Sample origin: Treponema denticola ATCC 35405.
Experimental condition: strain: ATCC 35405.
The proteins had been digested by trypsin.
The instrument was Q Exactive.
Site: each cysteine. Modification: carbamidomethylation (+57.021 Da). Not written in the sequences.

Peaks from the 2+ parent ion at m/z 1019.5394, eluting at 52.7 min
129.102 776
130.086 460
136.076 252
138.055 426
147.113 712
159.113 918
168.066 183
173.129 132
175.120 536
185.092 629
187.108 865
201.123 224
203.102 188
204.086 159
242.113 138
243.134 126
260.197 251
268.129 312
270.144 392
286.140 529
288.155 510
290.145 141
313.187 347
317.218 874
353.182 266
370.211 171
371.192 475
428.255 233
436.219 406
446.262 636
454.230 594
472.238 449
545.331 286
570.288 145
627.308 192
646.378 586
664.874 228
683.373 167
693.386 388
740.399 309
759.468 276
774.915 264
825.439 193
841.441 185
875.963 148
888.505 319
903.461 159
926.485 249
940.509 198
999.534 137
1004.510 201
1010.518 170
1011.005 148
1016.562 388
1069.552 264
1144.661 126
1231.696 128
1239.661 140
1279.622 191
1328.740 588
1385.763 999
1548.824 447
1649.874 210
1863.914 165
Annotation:
147.113 y1 +K
260.197 y2 +L
317.218 y3 +G
446.262 y4 +E
545.331 y5 +V
646.378 y6 +T
759.468 y7 +I
888.505 y8 +E
1016.562 y9 +Q
1144.661 y10 +K
1231.696 y11 +S
1328.740 y12 +P
664.874 y12^2
1385.763 y13 +G
693.386 y13^2
1548.824 y14 +Y
774.915 y14^2
1649.874 y15 +T
825.439 y15^2
875.963 y16^2 +T
926.485 y17^2 +T
187.108 b2 +SV
288.155 b3 +T
1279.622 b12
129.102 y1-H2O
130.086 y1-NH3
428.255 y4-H2O
999.534 y9-NH3
270.144 b3-H2O
371.192 b4-H2O
472.238 b5-H2O
1004.510 b10-H2O
159.113 a2
173.129 internal VT-CO
185.092 internal PS
201.123 internal VT
203.102 internal TT
242.113 internal GPS
243.134 internal EI
268.129 internal VEG-H2O
286.140 internal VEG
313.187 internal PSK
370.211 internal GPSK
570.288 internal PSKQE
683.373 internal PSKQEI
136.076 Imm-Y
Sequences that fit:
#1 SVTTTYGPSKQEITVEGLK, 99%
Chemical formula: C89H148N22O32
Calculated monoisotopic mass: 2037.0630 Da
Precursor error: +0.6 ppm
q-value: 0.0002
Protein: Uncharacterized protein (TDE_1585, Q73MC4)
Residues: 118-136
Organism: Treponema denticola
Residues whose order the peaks leave open: S1-V2